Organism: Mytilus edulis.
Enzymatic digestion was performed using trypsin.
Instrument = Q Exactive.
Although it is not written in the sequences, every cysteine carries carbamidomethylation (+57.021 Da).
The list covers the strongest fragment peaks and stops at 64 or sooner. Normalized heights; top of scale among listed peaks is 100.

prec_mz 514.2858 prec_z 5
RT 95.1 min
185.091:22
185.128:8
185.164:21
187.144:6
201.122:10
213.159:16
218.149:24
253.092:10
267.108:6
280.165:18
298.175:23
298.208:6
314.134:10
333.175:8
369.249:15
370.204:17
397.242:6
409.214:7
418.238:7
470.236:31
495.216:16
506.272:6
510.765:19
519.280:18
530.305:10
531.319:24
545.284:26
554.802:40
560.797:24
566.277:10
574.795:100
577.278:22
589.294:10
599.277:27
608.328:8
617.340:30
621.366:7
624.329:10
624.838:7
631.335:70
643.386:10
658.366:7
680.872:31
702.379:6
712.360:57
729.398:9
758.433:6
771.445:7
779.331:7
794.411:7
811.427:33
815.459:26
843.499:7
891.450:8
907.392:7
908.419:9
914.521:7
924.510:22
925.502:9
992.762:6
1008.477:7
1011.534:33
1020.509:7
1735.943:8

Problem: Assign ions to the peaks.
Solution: y2+ +AK at 218.149 | y3+ +D at 333.175 | y4+ +H at 470.236 | y5+ +E at 599.277 | y6+ +L at 712.360 | y7+ +V at 811.427 | y8+ +L at 924.510 | y9+ +S at 1011.534 | y9++ at 506.272 | y10++ +P at 554.802 | y10+++ at 370.204 | b5+ at 621.366 | b6+ +H at 758.433 | b8++ +FD at 510.765 | b9++ +Q at 574.795 | b10++ +L at 631.335 | b11++ +V at 680.872 | y2-NH3+ at 201.122 | y7-NH3+ at 794.411 | b9-NH3++ at 566.277 | internal PS at 185.091 | internal LV-CO at 185.164 | internal LV at 213.159 | internal HD at 253.092 | internal EH at 267.108 | internal PSL-H2O at 280.165 | internal PSL at 298.175 | internal VPSL at 397.242 | internal LEHD at 495.216

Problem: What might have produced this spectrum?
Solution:
1. LKEHLHFDQLVVPSLVLEHDAK	0.99

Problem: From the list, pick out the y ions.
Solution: y2, y3, y4, y5, y6, y7, y8, y9 and y10.

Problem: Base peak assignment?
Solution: m/z 574.795 is b9++: the first 9 residues (LKEHLHFDQ), charge 2+.

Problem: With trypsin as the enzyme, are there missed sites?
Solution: 1, namely after K2.